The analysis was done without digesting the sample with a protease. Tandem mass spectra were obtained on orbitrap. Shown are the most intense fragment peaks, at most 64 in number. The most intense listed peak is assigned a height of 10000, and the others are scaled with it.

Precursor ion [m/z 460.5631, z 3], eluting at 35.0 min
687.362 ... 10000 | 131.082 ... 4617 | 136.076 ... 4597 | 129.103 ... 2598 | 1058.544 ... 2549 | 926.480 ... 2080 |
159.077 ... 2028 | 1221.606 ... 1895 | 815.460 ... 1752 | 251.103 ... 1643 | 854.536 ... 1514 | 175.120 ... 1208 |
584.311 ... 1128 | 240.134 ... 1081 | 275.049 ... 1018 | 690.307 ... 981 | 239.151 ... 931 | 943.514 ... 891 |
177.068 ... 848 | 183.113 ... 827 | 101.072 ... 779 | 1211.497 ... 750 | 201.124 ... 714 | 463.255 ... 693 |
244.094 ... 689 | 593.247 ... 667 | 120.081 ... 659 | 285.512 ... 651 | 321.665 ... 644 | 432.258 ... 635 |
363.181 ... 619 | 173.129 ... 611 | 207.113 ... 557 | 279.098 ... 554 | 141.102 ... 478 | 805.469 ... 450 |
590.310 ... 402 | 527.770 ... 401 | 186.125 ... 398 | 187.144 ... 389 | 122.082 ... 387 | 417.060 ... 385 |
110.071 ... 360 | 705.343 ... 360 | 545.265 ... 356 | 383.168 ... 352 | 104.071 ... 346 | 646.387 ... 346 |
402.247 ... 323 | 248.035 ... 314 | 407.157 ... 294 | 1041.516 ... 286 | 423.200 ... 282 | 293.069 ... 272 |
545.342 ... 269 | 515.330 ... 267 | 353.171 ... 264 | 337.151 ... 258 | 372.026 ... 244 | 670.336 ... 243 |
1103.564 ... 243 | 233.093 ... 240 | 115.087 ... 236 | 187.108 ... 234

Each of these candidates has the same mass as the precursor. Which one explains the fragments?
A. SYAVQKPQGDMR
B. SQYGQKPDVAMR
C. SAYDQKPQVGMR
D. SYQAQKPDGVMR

Result: C, SAYDQKPQVGMR. Matches among the b and y ions: 3 for A, 1 for B, 9 for C and 2 for D.

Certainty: firm
Assigned peaks:
* 175.120 = y1
* 363.181 = y3
* 590.310 = y5
* 687.362 = y6
* 815.460 = y7
* 943.514 = y8
* 1058.544 = y9
* 1221.606 = y10
* 159.077 = b2
* 670.336 = y6-NH3
* 1041.516 = y9-NH3
* 131.082 = a2
* 244.094 = internal DQ
* 251.103 = internal YD-CO
* 279.098 = internal YD
* 407.157 = internal YDQ
* 101.072 = imm Q
* 136.076 = imm Y